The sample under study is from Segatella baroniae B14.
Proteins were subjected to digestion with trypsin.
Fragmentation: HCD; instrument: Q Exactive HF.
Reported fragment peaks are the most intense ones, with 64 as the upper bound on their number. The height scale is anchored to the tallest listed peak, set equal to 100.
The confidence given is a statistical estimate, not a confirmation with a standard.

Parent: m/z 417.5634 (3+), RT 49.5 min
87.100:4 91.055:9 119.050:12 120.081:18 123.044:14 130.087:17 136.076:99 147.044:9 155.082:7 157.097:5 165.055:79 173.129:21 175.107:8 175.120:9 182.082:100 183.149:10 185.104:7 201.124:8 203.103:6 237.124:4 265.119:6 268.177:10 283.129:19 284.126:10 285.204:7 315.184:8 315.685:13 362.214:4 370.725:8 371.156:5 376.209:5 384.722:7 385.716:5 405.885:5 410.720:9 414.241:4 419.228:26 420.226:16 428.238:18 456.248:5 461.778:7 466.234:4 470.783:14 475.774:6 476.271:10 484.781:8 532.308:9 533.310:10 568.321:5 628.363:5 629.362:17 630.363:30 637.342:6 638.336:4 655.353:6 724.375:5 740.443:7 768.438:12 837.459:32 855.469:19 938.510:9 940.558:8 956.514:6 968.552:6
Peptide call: KRPGESLSLTY
ID confidence: almost certain, 99%
PTMs: none | Elemental formula: C55H91N15O18 | Bonds covered: 7 of 10 | Protein match: Probable periplasmic serine endoprotease DegP-like (htrA, D8DWJ3) | Location: 359-369 | Measured neutral mass: 1249.668 Da | Specificity: one end was not made by the enzyme | Stretches of unproven order: K1-R2, P3-E5
Ion assignments:
| m/z | ion |
|---|---|
| 182.082 | y_1 |
| 283.129 | y_2 |
| 285.204 | b_2 |
| 568.321 | b_5 |
| 655.353 | b_6 |
| 768.438 | b_7 |
| 384.722 | b_7 2+ |
| 855.469 | b_8 |
| 428.238 | b_8 2+ |
| 968.552 | b_9 |
| 484.781 | b_9 2+ |
| 265.119 | y_2-H2O |
| 268.177 | b_2-NH3 |
| 637.342 | b_6-H2O |
| 376.209 | b_7-NH3 2+ |
| 837.459 | b_8-H2O |
| 419.228 | b_8-H2O 2+ |
| 475.774 | b_9-H2O 2+ |
| 476.271 | b_9-NH3 2+ |
| 740.443 | a_7 |
| 940.558 | a_9 |
| 155.082 | int(PG) |
| 173.129 | int(SL-CO) |
| 201.124 | int(SL) |
| 284.126 | int(PGE) |
| 371.156 | int(PGES) |
| 136.076 | immonium Y |